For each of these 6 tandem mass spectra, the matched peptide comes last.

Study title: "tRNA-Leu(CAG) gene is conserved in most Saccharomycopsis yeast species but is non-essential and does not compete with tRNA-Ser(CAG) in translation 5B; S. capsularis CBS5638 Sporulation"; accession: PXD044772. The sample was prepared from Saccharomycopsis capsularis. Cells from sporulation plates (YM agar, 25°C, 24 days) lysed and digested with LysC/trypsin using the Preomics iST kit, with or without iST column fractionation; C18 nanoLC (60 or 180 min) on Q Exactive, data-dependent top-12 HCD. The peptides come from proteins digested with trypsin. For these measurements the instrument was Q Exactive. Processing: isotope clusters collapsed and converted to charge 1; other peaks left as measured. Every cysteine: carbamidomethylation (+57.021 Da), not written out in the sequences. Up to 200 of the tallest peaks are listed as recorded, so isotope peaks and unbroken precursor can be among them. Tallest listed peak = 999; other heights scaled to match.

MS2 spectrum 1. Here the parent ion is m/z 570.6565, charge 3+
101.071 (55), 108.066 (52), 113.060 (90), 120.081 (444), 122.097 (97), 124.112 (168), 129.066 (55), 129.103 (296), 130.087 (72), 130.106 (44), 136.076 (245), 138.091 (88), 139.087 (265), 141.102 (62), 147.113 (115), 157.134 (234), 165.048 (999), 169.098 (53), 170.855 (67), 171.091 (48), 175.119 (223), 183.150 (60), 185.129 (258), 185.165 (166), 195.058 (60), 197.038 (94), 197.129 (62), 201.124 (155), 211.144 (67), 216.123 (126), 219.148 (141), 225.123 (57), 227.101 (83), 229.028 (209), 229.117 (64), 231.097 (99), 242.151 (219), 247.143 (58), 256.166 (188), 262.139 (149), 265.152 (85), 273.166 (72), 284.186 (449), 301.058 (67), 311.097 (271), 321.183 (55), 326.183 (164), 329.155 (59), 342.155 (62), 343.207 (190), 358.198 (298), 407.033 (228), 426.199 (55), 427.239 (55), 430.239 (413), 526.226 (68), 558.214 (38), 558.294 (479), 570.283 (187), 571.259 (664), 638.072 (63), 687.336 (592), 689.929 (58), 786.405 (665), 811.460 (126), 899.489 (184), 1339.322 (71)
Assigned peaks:
175.12,y1 +R
343.21,y3 +PA
430.24,y4 +S
558.29,y5 +Q
687.34,y6 +E
786.41,y7 +V
899.49,y8 +I
185.13,b2 +IA
256.17,b3 +A
811.46,b9
326.18,y3-NH3
157.13,a2
101.07,imm. Q
Peptide: IAALQSAGVIVEQSPAR
Estimated confidence: almost certain
Modified residues: none
Elemental formula: C74H128N22O24
Precursor error: +0.3 ppm
Matched intensity: 32%
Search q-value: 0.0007

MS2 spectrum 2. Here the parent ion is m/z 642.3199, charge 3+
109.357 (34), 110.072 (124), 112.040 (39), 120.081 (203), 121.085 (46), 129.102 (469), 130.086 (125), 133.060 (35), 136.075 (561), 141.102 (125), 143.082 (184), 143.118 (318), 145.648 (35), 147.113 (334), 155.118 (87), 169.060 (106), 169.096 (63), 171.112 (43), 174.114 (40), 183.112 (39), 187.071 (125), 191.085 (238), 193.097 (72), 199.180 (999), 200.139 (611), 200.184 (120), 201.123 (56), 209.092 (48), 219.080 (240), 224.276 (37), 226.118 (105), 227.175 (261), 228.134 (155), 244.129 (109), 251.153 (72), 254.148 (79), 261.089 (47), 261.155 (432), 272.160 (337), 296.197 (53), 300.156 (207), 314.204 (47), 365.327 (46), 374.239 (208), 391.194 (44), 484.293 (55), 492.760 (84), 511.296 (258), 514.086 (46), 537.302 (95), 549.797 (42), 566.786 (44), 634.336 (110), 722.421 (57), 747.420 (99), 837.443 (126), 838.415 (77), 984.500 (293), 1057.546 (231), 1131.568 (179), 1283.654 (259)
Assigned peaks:
147.11,y1 +K
261.16,y2 +N
374.24,y3 +L
511.30,y4 +H
1131.57,y10
227.18,b2 +LI
314.20,b3 +S
129.10,y1-H2O
130.09,y1-NH3
244.13,y2-NH3
1057.55,y9-NH3
296.20,b3-H2O
199.18,a2
169.06,EG-H2O internal
183.11,IS-H2O internal
187.07,EG internal
191.09,SM-CO internal
200.14,LN-CO internal
201.12,IS internal
219.08,SM internal
228.13,LN internal
261.09,ME internal
110.07,imm. H
136.08,imm. Y
200.18,a2 13C
Peptide: LISMEGYGTDAYIHLNK
Estimated confidence: highly likely
Modified residues: none
Elemental formula: C86H133N21O27S
Precursor error: -1.1 ppm
Matched intensity: 62%
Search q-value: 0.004

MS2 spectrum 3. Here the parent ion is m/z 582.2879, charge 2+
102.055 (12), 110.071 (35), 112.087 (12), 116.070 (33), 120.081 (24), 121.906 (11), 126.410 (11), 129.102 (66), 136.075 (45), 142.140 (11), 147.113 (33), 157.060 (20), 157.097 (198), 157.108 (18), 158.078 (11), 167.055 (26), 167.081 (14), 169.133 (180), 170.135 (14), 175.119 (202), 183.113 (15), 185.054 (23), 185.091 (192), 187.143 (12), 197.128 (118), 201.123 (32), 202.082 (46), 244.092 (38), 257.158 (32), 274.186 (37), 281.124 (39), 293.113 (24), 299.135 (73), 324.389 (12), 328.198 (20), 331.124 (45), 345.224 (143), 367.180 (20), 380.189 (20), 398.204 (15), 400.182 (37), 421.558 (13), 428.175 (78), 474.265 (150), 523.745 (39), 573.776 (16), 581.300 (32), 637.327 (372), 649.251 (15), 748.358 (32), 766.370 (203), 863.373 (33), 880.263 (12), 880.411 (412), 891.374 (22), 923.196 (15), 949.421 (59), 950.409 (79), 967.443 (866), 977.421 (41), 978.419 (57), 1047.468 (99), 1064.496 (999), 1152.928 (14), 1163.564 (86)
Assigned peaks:
175.12,y1 +R
274.19,y2 +V
345.22,y3 +A
474.27,y4 +E
637.33,y5 +Y
766.37,y6 +E
880.41,y7 +N
967.44,y8 +S
1064.50,y9 +P
197.13,b2 +VP
398.20,b4 +SN
157.11,y1-H2O
257.16,y2-NH3
328.20,y3-NH3
748.36,y6-H2O
950.41,y8-NH3
1047.47,y9-NH3
523.75,y9-H2O(2+)
380.19,b4-H2O
169.13,a2
573.78,precursor-NH3(2+)
1163.56,precursor
157.10,PS-CO internal
167.08,PS-H2O internal
185.09,PS internal
202.08,SN internal
244.09,NE internal
281.12,PSN-H2O internal
293.11,EY internal
299.14,PSN internal
331.12,SNE internal
428.18,PSNE internal
102.06,imm. E
112.09,imm. R-NH3
136.08,imm. Y
170.14,a2 13C
Peptide: VPSNEYEAVR
Estimated confidence: almost certain
Modified residues: none
Elemental formula: C50H78N14O18
Precursor error: -0.5 ppm
Matched intensity: 87%
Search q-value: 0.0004

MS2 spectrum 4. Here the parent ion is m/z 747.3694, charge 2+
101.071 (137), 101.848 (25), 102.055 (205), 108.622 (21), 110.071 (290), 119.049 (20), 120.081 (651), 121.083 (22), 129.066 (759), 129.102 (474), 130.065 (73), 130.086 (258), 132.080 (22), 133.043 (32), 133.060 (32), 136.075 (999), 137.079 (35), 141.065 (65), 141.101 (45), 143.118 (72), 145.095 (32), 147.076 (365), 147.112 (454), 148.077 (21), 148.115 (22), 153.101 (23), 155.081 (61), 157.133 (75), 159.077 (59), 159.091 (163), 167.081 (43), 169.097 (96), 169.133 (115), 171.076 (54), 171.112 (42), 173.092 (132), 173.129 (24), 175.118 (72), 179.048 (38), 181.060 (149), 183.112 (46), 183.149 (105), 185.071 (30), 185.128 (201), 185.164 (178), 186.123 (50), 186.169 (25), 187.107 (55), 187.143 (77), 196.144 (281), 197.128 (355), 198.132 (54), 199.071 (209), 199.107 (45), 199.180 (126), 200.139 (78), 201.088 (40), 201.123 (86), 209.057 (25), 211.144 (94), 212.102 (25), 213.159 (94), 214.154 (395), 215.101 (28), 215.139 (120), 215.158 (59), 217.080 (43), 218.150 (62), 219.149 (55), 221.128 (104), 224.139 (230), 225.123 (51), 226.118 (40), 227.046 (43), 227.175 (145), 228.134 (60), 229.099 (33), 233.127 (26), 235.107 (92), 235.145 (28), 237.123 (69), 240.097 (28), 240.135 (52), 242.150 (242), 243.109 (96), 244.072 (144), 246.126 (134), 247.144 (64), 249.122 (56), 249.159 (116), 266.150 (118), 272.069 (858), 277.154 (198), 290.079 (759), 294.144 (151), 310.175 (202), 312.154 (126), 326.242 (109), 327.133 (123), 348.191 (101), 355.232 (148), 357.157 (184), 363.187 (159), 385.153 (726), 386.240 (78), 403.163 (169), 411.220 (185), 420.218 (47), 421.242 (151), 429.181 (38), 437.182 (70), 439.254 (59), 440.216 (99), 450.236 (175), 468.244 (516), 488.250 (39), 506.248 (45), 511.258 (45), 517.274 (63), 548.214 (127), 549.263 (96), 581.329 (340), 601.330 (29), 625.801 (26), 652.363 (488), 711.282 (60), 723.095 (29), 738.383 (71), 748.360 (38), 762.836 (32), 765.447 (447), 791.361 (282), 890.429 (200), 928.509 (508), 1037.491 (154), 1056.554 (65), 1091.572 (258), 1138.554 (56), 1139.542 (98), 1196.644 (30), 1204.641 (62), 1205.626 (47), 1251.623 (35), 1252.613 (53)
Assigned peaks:
147.11,y1 +K
310.18,y2 +Y
411.22,y3 +T
468.24,y4 +G
581.33,y5 +I
652.36,y6 +A
765.45,y7 +L
928.51,y8 +Y
1091.57,y9 +Y
290.08,b2 +EC
403.16,b3 +L
129.10,y1-H2O
130.09,y1-NH3
450.24,y4-H2O
272.07,b2-H2O
385.15,b3-H2O
548.21,b4-H2O
711.28,b5-H2O
102.06,a1
141.07,GT-H2O internal
143.12,IG-CO internal
157.13,LA-CO internal
159.08,GT internal
171.11,IG internal
185.13,LA internal
242.15,AIG internal
249.16,LY-CO internal
277.15,LY internal
327.13,YY internal
348.19,YLA internal
355.23,LAIG internal
437.18,CLY internal
440.22,LYY internal
133.04,imm. C(cam)
136.08,imm. Y
137.08,imm. Y 13C
148.12,y1 13C
Peptide: ECLYYLAIGTYK
Estimated confidence: almost certain
Modified residues: only the fixed ones
Elemental formula: C70H104N14O20S
Precursor error: -2.0 ppm
Matched intensity: 48%
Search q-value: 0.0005

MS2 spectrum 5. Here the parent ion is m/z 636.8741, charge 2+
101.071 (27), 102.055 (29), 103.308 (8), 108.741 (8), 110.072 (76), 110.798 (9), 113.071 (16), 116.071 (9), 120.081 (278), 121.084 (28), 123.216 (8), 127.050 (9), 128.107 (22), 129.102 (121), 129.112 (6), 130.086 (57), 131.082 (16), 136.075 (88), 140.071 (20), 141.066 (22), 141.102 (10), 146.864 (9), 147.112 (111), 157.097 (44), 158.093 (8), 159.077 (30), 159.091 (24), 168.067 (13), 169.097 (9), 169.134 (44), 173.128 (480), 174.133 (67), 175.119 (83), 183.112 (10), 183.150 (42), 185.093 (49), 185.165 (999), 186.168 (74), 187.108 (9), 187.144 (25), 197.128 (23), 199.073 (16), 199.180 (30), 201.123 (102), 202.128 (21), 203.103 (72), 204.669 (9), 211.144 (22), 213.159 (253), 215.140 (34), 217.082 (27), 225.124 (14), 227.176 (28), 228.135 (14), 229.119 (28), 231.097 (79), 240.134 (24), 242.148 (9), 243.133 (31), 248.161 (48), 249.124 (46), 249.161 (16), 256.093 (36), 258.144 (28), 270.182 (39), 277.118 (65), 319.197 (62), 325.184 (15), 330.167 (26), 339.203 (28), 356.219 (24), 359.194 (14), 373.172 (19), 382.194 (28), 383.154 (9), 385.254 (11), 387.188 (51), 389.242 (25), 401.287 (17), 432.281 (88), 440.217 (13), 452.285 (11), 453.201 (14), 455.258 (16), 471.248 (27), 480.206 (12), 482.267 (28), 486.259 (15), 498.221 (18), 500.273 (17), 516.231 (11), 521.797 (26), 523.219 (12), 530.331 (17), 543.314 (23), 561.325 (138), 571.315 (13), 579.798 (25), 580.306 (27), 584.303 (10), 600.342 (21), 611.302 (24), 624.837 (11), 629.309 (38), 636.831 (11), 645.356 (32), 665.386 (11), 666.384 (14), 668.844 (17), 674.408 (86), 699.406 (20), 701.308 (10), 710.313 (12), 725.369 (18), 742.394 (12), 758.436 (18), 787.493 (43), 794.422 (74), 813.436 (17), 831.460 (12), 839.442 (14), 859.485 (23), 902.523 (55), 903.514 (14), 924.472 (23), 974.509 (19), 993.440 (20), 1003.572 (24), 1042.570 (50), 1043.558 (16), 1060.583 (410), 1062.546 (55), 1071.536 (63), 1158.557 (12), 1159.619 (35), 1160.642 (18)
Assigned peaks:
147.11,y1 +K
248.16,y2 +T
319.20,y3 +A
432.28,y4 +L
561.33,y5 +E
674.41,y6 +I
787.49,y7 +L
902.52,y8 +D
1003.57,y9 +T
1060.58,y10 +G
213.16,b2 +IV
270.18,b3 +G
486.26,b5 +TD
129.10,y1-H2O
130.09,y1-NH3
543.31,y5-H2O
1042.57,y10-H2O
1043.56,y10-NH3
521.80,y10-H2O(2+)
185.17,a2
131.08,GT-CO internal
141.07,GT-H2O internal
157.10,VG internal
159.08,GT internal
199.07,TD-H2O internal
199.18,LI-CO internal
201.12,DL-CO internal
215.14,IE-CO internal
217.08,TD internal
225.12,IE-H2O internal
227.18,LI internal
229.12,DL internal
240.13,VGT-H2O internal
243.13,IE internal
258.14,VGT internal
330.17,TDL internal
356.22,LIE internal
373.17,VGTD internal
387.19,GTDL internal
471.25,DLIE internal
102.06,imm. E
186.17,a2 13C
202.13,DL-CO internal 13C
Peptide: IVGTDLIELATK
Estimated confidence: almost certain
Modified residues: none
Elemental formula: C57H101N13O19
Precursor error: -0.0 ppm
Matched intensity: 54%
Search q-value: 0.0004

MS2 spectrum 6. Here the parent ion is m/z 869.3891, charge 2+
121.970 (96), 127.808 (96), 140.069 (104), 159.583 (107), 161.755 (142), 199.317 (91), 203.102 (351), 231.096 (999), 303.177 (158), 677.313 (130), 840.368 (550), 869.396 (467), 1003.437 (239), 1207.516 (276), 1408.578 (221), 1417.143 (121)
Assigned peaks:
303.18,y2 +QR
677.31,y6
840.37,y7 +Y
1003.44,y8 +Y
1207.52,y10 +GF
1408.58,y12 +NS
231.10,b2 +TE
203.10,a2
Peptide: TEVNSGFYYSSAEQR
Estimated confidence: highly likely
Modified residues: none
Elemental formula: C75H108N20O28
Precursor error: -0.3 ppm
Matched intensity: 70%
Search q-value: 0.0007